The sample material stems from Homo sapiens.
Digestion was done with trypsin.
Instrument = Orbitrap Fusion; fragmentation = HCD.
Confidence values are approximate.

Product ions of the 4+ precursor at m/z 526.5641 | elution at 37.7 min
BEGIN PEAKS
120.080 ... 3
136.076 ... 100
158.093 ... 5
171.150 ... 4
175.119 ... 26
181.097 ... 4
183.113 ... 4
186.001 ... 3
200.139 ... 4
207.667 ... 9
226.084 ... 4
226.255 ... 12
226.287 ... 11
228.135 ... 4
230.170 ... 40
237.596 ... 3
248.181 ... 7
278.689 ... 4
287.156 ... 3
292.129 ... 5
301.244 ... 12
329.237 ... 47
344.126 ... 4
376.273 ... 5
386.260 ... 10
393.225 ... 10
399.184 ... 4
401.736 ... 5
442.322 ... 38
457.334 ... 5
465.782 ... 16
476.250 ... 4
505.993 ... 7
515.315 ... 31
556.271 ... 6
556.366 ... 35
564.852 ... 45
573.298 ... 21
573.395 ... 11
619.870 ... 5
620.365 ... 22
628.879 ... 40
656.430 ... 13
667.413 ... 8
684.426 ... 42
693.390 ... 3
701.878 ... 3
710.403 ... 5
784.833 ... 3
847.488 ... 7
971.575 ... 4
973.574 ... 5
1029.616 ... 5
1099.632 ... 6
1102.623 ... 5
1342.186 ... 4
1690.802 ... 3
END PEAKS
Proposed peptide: (+229.16)-VINQYQVVK(+229.16)PTAER
Confidence in the match: firm
Modified residues: a TMT 6/10/11-plex tag on the N-terminus and a TMT 6/10/11-plex tag on K9 | Calculated mass: 2102.2254 Da | Precursor mass error: +0.9 ppm | Matched intensity: 78% | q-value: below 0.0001 | Taxon: Homo sapiens | Precursor neutral mass: 2102.227 Da | Order not fixed by the main ion series: T11-E13
Fragment matches:
mz,ion
175.119,y1
476.250,y4
573.298,y5
287.156,y5++
465.782,y6++
1029.616,y7
515.315,y7++
564.852,y8++
628.879,y9++
710.403,y10++
329.237,b1
442.322,b2
556.366,b3
684.426,b4
847.488,b5
158.093,y1-NH3
556.271,y5-NH3
619.870,y9-H2O++
620.365,y9-NH3++
301.244,a1
656.430,a4
200.139,int. IN-CO
228.135,int. IN
292.129,int. QY
399.184,int. PTAE
457.334,int. VK(+229.16)
136.076,immonium Y
230.170,intact tag